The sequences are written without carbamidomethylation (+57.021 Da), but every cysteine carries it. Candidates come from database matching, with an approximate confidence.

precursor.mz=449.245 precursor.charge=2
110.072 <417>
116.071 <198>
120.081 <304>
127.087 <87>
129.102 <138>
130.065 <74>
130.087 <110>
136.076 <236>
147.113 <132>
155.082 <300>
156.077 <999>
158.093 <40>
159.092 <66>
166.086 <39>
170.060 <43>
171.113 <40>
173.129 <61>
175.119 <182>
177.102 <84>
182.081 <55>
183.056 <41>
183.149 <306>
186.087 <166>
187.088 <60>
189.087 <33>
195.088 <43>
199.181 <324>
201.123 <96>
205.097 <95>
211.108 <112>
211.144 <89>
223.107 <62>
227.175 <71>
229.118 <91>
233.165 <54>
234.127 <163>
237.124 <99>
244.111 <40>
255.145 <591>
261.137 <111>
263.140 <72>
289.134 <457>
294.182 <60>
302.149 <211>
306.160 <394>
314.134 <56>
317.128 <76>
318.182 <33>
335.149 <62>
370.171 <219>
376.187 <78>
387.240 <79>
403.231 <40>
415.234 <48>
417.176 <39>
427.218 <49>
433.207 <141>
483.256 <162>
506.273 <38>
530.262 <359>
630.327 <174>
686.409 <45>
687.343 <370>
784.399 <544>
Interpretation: LPGFIDVH (confident, 99%)
PTMs: none; Molecular formula: C43H64N10O11; Calculated monoisotopic mass: 896.4756 Da; Share of listed intensity explained: 58%; Bonds covered: 7 of 7; Cleavage: one end was not made by the enzyme; Order not shown by the fragments: none
Identified fragments: 110.07 = imm(H), 120.08 = imm(F), 127.09 = int(PG-CO), 155.08 = int(PG), 156.08 = y1, 177.10 = int(GF-CO), 183.15 = a2, 201.12 = int(ID-CO), 205.10 = int(GF), 211.14 = b2, 229.12 = int(ID), 255.15 = y2, 302.15 = int(PGF), 318.18 = int(GFI), 370.17 = y3, 376.19 = int(FID), 387.24 = a4, 415.23 = b4, 433.21 = int(GFID), 483.26 = y4, 530.26 = int(PGFID), 630.33 = y5, 687.34 = y6, 784.40 = y7

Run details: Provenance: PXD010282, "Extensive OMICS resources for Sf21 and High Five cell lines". Species listed for the study: Spodoptera frugiperda and Trichoplusia ni. Recorded for this sample: strain: Sf21; material: cells; extract: tryptic peptides, high pH reversed-phase prefractionated; method: MaxQuant Andromeda peak list, HCD FTMS. Protease used: trypsin. The peak lists were processed by MaxQuant, which moves fragments of known charge to their 1+ m/z.